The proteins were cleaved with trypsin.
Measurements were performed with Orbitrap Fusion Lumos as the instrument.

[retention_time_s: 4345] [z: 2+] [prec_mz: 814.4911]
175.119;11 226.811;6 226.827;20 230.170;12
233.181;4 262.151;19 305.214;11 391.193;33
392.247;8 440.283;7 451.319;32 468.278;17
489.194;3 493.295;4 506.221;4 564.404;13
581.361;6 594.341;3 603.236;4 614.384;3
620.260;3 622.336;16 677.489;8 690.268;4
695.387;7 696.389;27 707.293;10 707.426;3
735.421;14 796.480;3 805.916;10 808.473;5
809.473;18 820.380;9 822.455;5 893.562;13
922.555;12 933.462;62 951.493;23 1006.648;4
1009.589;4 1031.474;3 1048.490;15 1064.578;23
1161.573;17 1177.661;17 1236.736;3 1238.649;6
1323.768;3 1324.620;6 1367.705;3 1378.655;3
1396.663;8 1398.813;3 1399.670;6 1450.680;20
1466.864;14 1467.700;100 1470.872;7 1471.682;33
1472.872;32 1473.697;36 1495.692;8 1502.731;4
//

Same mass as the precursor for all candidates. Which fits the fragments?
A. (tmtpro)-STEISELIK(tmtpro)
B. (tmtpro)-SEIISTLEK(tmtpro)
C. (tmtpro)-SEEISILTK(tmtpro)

Which one? A, (tmtpro)-STEISELIK(tmtpro). The number of matched b and y ions is 14 for A, 4 for B and 4 for C.

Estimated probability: 99%
Annotated peaks:
  305.214 whole tag
  392.247 b1
  451.319 y1
  493.295 b2
  564.404 y2
  594.341 a3
  622.336 b3
  677.489 y3
  707.426 a4
  735.421 b4
  822.455 b5
  893.562 y5
  951.493 b6
  1006.648 y6
  1064.578 b7
  1177.661 b8
  1236.736 y8